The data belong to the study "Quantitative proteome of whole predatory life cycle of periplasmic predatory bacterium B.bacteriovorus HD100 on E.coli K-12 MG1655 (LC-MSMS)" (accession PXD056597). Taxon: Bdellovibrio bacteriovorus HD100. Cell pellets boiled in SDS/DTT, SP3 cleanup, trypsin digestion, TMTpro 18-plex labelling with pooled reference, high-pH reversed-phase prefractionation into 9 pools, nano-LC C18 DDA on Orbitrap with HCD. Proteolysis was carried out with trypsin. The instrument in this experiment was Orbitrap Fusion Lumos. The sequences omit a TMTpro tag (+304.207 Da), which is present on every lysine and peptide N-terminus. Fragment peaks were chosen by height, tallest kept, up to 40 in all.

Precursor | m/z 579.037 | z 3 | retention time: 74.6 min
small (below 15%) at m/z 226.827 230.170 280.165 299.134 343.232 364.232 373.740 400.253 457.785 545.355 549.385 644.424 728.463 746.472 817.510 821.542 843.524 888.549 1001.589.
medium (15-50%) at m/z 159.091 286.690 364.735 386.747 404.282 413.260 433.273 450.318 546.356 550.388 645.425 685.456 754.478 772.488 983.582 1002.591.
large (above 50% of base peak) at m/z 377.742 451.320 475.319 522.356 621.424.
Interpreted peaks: 451.320 is y1, 522.356 is y2, 475.319 is b2, 621.424 is y3, 685.456 is b4, 754.478 is b5-H2O, 983.582 is b8-H2O, 772.488 is b5, 404.282 is b1, 1001.589 is b8, 821.542 is y5, 843.524 is b6
First choice: VAPISAASIVAK
ID confidence: almost certain, 99%
Alternatives: none
PTMs: only the fixed ones | Formula: C67[13C]14H141N15[15N]4O21 | Monoisotopic mass: 1734.0901 Da | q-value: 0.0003 | Observed mass: 1734.089 Da | Stretches of unproven order: P3-I4
Looks chimeric with: QLVTAANWVK, charge 3, m/z 580.02; its peaks: 546.356 is b2, 550.388 is y2, 645.425 is b3, 746.472 is b4, 817.510 is b5, 888.549 is b6, 1002.591 is b7